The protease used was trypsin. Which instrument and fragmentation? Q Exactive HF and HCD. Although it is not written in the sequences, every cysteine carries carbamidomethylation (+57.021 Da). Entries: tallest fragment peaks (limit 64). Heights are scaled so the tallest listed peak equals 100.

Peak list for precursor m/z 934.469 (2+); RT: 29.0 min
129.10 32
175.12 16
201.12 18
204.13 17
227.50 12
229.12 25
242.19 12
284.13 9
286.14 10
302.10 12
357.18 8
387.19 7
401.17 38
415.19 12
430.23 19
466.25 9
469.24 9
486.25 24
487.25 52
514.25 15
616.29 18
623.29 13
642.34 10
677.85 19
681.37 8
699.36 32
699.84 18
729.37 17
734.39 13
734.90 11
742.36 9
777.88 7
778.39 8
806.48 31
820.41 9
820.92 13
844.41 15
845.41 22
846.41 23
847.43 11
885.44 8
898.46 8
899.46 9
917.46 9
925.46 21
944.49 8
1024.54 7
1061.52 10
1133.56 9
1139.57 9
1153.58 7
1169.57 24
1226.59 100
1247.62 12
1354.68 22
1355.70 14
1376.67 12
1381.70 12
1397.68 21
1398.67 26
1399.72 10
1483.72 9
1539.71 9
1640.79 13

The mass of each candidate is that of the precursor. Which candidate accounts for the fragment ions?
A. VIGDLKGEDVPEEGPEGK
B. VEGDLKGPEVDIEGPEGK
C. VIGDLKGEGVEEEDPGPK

The peptide is VEGDLKGPEVDIEGPEGK (B).

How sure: 0.99
Annotated peaks: 129.10 y1-18, 201.12 a2, 204.13 y2, 229.12 b2, 284.13 internal GPE, 286.14 b3, 302.10 internal EGD, 401.17 b4, 415.19 internal EGDL, 430.23 y4, 469.24 y5-18, 486.25 a5, 487.25 y5, 514.25 b5, 616.29 y6, 642.34 b6, 677.85 y13^2, 681.37 b7-18, 699.36 b7, 729.37 y7, 734.39 y14^2, 820.41 y16^2, 820.92 y16^2+i, 844.41 y8, 925.46 b9, 1024.54 b10, 1139.57 b11, 1169.57 y11, 1226.59 y12, 1354.68 y13, 1381.70 b13